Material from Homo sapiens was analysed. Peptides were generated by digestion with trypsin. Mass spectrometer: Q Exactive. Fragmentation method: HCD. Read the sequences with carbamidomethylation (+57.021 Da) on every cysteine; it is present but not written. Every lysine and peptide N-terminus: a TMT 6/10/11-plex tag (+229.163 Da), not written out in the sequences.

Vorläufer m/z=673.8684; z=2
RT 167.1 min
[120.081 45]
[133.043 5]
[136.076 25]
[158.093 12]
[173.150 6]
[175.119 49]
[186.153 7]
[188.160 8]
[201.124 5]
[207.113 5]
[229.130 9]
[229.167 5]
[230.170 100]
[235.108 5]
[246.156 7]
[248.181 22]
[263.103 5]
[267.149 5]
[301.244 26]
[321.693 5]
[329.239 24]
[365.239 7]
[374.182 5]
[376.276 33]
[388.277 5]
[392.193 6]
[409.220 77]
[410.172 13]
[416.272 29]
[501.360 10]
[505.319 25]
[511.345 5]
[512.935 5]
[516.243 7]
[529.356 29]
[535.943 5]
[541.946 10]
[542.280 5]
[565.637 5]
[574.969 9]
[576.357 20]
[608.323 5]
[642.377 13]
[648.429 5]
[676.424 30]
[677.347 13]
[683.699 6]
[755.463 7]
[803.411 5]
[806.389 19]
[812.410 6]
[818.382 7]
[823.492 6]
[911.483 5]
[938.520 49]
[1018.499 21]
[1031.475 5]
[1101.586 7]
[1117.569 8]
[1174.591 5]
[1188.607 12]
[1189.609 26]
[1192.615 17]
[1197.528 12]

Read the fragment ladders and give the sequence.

The uncharged mass of the precursor at m/z 673.8684 (2+) is 1345.722 Da.

y series | from C-terminus | start H2O + H+ (19.018):
y1 175.119: +156.101 = R
y2 246.156: +71.037 = A
y3 409.220: +163.064 = Y
y 818.382: +409.162 = a gap (residues unknown)
y 1018.499: +200.117 = tentatively L/I + S, or T + V, order unknown
How far from the last y ion to MH+? 328.23 = V with the terminal +229.16

Reading from the N-terminal end, the b series starts at a proton (1.007):
b1 329.239: +328.232 = V with the terminal +229.16
b2 416.272: +87.033 = S
b3 529.356: +113.084 = L/I
b4 676.424: +147.068 = F
b5 823.492: +147.068 = F
b6 938.520: +115.028 = D
b7 1101.586: +163.066 = Y
From: last b ion; to: whole peptide (MH+ - H2O); difference: 227.13 = tentatively A + R, or L/I + N, or Q + V, order unknown

matched_peptide = VSIFFDYAR; calculated_mass = 1345.723 Da. Note that the steps do not separate L from I.

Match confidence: very strong, 99%
Peaks accounted for: immonium F (120.081), immonium Y (136.076), y1-NH3 (158.093), y1 (175.119), int SI (201.124), int YA-CO (207.113), y2-NH3 (229.130), cleaved tag (230.170), int YA (235.108), y2 (246.156), int FD (263.103), a1 (301.244), b1 (329.239), a2 (388.277), y3-NH3 (392.193), y3 (409.220), int FFD (410.172), b2 (416.272), a3 (501.360), b3-H2O (511.345), b3 (529.356), a4 (648.429), b4 (676.424), y6 (818.382), b5 (823.492), b6 (938.520), y8 (1018.499), b7 (1101.586)